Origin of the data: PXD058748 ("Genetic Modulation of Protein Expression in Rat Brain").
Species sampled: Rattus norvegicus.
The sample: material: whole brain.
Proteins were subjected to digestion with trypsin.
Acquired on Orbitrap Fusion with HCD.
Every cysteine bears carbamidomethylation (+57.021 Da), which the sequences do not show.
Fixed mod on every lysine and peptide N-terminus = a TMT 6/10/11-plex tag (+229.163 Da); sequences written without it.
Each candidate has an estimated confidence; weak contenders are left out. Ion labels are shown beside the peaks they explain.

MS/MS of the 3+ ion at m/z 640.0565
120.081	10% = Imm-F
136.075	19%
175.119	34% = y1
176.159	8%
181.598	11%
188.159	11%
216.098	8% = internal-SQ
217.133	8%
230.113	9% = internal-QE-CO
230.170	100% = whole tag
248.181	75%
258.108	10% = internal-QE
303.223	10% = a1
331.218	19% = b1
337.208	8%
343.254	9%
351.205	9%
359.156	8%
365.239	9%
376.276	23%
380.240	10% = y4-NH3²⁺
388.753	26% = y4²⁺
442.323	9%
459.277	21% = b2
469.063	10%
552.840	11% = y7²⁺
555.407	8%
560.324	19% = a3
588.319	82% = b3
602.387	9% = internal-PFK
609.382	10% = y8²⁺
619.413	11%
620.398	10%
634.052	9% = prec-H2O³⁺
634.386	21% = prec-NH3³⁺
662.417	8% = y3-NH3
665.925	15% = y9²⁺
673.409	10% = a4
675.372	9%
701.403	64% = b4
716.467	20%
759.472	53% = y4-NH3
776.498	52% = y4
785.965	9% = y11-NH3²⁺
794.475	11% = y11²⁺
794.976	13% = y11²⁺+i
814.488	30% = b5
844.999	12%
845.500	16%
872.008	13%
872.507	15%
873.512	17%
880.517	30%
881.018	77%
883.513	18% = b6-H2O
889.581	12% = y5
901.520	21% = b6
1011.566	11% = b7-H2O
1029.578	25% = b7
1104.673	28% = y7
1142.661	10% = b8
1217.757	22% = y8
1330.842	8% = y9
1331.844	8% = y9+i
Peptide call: TQEILSQLPFKR
Probability correct: 0.99
PTMs: only the fixed ones | Chemical formula: C82[13C]8H150N20[15N]2O23 | Error: +1.2 ppm | Intensity explained: 65% | Bonds covered: 9 of 11 | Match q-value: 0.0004 | Protein match: Glutaredoxin-1 (Glrx, Q9ESH6) | Organism: Rattus norvegicus | Neutral mass: 1917.148 Da | Stretches of unproven order: P9-K11